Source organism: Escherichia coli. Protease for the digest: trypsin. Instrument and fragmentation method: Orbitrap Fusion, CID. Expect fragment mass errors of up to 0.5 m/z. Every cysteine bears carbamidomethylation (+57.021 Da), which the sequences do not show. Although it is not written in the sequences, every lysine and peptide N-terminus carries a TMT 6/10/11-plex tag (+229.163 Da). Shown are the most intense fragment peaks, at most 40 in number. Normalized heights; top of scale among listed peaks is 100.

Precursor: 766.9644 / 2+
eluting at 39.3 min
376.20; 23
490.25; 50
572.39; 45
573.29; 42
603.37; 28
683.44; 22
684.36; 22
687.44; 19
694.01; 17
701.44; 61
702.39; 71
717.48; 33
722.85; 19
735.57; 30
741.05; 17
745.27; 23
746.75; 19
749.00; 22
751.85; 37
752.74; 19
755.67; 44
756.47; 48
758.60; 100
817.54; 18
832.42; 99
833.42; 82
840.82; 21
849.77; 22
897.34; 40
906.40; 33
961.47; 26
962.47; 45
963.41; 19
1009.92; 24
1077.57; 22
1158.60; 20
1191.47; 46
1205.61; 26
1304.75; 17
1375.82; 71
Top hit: VQFIDEPVK
Est. probability: 95%
Modified residues: only the fixed ones
Precursor mass error: +8.3 ppm
Intensity explained: 23%
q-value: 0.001
Organism: Escherichia coli
Precursor neutral mass: 1531.914 Da
Marked peaks: 376.20 y1; 572.39 y3; 683.44 y4-H2O; 684.36 y4-NH3; 701.44 y4; 717.48 b4; 832.42 b5; 961.47 b6